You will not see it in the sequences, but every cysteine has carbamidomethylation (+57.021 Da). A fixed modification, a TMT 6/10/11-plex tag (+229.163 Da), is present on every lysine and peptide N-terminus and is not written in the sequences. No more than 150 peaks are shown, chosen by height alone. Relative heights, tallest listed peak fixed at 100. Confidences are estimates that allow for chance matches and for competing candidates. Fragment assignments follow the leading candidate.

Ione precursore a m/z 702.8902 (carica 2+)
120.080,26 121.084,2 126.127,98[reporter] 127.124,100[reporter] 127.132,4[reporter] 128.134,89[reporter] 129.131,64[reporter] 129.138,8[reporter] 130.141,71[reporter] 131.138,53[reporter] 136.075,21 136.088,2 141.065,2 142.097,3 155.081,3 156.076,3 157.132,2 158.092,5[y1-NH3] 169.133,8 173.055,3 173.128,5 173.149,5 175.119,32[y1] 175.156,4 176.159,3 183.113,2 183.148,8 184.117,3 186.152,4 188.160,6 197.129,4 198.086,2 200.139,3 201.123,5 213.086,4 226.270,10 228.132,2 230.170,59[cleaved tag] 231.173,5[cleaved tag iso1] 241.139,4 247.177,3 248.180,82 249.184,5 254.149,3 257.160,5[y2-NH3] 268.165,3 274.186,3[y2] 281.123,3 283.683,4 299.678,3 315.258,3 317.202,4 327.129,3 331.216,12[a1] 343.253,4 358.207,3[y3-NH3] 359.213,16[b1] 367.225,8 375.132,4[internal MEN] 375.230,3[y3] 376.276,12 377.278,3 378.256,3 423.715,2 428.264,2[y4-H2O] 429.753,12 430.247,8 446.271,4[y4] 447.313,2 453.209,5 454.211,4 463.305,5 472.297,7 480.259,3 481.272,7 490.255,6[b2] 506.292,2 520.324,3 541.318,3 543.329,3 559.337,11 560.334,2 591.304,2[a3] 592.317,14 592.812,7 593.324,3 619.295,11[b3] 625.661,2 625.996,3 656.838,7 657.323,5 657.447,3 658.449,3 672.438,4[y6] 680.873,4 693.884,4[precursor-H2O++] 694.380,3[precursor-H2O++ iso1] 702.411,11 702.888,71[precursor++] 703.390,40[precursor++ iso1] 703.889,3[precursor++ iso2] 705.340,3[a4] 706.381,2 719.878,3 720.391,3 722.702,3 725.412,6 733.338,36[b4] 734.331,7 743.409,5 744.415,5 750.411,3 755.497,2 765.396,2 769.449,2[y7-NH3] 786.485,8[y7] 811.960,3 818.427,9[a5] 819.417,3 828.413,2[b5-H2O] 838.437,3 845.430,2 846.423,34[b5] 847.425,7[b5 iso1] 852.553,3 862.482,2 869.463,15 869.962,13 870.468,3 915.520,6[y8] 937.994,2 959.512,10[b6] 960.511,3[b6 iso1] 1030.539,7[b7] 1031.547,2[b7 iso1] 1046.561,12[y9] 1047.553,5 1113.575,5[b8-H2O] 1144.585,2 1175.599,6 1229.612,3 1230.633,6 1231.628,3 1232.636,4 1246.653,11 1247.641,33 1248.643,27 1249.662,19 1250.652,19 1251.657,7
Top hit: EMENIIATVR [secure, 99%]
PTMs: only the fixed ones; Matched intensity: 58%; Protein: Activating signal cointegrator 1 complex subunit 3 (ASCC3, Q8N3C0); Position in protein: 1595-1604; Taxon: Homo sapiens

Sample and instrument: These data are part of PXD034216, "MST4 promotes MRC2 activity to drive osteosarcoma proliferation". The sample analysed here came from Homo sapiens. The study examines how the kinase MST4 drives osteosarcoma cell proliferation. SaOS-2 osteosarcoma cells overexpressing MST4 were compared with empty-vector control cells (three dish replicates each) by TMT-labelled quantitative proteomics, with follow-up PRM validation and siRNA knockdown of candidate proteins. Cleavage enzyme: trypsin. Mass spectrometer: Orbitrap Fusion. Fragmentation method: HCD.